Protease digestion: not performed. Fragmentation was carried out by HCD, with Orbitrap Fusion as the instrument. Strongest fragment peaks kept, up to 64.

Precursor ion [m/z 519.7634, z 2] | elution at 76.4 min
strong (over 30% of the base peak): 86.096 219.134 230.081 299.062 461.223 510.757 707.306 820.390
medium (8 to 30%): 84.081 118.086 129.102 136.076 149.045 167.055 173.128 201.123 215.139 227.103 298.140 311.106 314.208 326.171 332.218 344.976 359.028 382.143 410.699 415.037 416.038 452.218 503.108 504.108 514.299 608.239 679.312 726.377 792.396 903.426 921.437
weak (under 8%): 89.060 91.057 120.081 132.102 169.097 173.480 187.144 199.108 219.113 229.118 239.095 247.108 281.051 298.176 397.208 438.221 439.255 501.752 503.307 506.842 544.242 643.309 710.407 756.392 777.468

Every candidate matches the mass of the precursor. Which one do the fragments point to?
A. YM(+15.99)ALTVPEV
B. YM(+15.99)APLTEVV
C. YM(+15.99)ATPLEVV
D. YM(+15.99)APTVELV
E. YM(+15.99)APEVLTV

E, which is YM(+15.99)APEVLTV. Count of matched b and y ions: 5 for A, 4 for B, 4 for C, 5 for D and 9 for E.

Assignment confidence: 0.99
Interpreted peaks: y(2)+ = 219.134, b(7)+ = 820.390, imm L/I = 86.096, p-H2O++ = 510.757, b(6)+ = 707.306, internal PE = 227.103, y(1)+ = 118.086, imm Y = 136.076, b(2)+ = 311.106, internal PEV = 326.171, y(2)-H2O+ = 201.123, b(3)+ = 382.143, b(5)+ = 608.239, b(8)+ = 921.437, internal LT = 215.139, y(3)-H2O+ = 314.208, internal APE = 298.140, b(8)-H2O+ = 903.426, a(6)+ = 679.312, y(3)+ = 332.218, a(7)+ = 792.396, b(6)-CH4SO+ = 643.309, b(7)-CH4SO+ = 756.392, internal LT-CO = 187.144, internal PE-CO = 199.108, y(7)-H2O+ = 710.407, b(2)-CH4SO+ = 247.108, internal PEVL = 439.255, internal APEV = 397.208, internal AP = 169.097, internal EV = 229.118, b(5)-CH4SO+ = 544.242